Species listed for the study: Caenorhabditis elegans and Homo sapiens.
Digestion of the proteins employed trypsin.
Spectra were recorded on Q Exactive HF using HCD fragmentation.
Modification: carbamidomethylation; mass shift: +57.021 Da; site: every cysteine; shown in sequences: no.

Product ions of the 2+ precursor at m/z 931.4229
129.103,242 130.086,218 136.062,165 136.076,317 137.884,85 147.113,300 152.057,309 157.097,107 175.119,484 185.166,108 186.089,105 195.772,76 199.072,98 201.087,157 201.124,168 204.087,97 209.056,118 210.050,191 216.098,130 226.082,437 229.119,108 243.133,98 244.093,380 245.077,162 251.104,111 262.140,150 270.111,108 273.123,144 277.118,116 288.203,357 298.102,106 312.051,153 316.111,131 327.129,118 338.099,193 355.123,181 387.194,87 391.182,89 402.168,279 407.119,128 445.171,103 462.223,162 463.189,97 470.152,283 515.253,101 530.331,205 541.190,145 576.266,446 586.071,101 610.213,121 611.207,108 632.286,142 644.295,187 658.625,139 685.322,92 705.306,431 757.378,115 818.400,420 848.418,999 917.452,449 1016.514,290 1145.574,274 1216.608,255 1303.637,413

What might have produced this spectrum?
ENEDASAEVVIENAEDK - 99%

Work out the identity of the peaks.
y1-H2O (129.103), y1-NH3 (130.086), y1 (147.113), internal NA (186.089), internal AE (201.087), internal EV-CO (201.124), a2 (216.098), b2-H2O (226.082), internal EV (229.119), internal IE (243.133), b2 (244.093), internal ED (245.077), y2 (262.140), internal EDA-H2O (298.102), internal EDA (316.111), b3-H2O (355.123), y3 (391.182), y4 (462.223), b4-H2O (470.152), b5-H2O (541.190), y5 (576.266), y6 (705.306), y8 (917.452), y10 (1145.574), y11 (1216.608), y12 (1303.637)

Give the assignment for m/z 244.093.
The signal at m/z 244.093 is annotated b2: the first 2 residues (EN), charge 1+.

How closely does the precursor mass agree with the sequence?
The expected m/z is 931.4185, making the error +4.7 ppm.